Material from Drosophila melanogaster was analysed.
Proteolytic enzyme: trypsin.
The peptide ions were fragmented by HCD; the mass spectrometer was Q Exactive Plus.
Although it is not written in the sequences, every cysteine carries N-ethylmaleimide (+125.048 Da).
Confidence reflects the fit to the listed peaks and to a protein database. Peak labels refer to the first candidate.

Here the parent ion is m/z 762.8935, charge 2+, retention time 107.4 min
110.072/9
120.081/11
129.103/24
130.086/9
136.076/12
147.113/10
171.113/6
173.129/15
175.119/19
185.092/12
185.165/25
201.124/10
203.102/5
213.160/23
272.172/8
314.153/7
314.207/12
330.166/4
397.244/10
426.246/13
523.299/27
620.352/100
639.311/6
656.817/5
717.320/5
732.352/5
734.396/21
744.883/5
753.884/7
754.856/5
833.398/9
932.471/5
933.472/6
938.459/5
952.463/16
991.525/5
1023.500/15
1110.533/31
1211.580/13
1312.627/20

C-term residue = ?
That is arginine (R).

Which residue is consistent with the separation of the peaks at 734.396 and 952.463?
The step is 218.067; tryptophan (W) with dioxidation has residue mass 218.069 and matches it.

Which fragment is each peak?
* 175.12 = y(1) +R
* 272.17 = y(2) +P
* 426.25 = y(4) +PG
* 523.30 = y(5) +P
* 620.35 = y(6) +P
* 734.40 = y(7) +N
* 952.46 = y(8) +W[Dioxidation]
* 1023.50 = y(9) +A
* 1110.53 = y(10) +S
* 1211.58 = y(11) +T
* 1312.63 = y(12) +T
* 656.82 = y(12) 2+
* 213.16 = b(2) +VL
* 314.21 = b(3) +T
* 397.24 = b(4)-H2O
* 185.17 = a(2)
* 753.88 = parent-H2O 2+
* 185.09 = int. TT-H2O
* 203.10 = int. TT

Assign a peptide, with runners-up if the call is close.
1. VLTTSAW[Dioxidation]NPPPGPR [90%]

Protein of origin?
Protein clueless (clu, A1ZAB5), residues 306 to 319.

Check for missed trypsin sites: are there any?
The peptide contains none.

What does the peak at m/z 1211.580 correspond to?
The annotation at m/z 1211.580 is y(11), which stands for the last 11 residues (TSAWNPPPGPR), charge 1+.

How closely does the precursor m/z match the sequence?
Calculation gives m/z 762.8939, hence an error of -0.5 ppm.